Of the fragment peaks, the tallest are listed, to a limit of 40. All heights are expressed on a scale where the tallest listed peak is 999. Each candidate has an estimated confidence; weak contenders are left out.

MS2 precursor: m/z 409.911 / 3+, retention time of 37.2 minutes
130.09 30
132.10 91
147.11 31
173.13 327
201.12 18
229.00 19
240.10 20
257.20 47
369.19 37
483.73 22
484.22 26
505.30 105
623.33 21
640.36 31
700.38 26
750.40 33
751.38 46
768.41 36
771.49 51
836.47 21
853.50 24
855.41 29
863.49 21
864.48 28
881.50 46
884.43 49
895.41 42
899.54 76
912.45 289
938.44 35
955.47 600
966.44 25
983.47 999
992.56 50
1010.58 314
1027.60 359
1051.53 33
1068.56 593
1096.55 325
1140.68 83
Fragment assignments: 130.09 -> y(1)-NH3+; 147.11 -> y(1)+; 173.13 -> a(2)+; 201.12 -> b(2)+; 771.49 -> y(6)+; 899.54 -> y(7)+; 1010.58 -> y(8)-NH3+; 1027.60 -> y(8)+; 1140.68 -> y(9)+
Suggested sequence: SLQQVRQQLK (prob. 0.99)
Matched intensity: 25% | Bond coverage: 5 of 9 | Source protein: Signal transducer and activator of transcription 1-alpha/beta (STAT1, P42224) | Location: 269-278 | Measured neutral mass: 1226.711 Da | Order not fixed by the main ion series: V5-L9

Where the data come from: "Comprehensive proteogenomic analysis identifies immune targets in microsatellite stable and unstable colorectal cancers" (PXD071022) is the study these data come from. The sample derives from Homo sapiens. No protease step here; the peptides were measured undigested. Acquisition instrument: Orbitrap Ascend.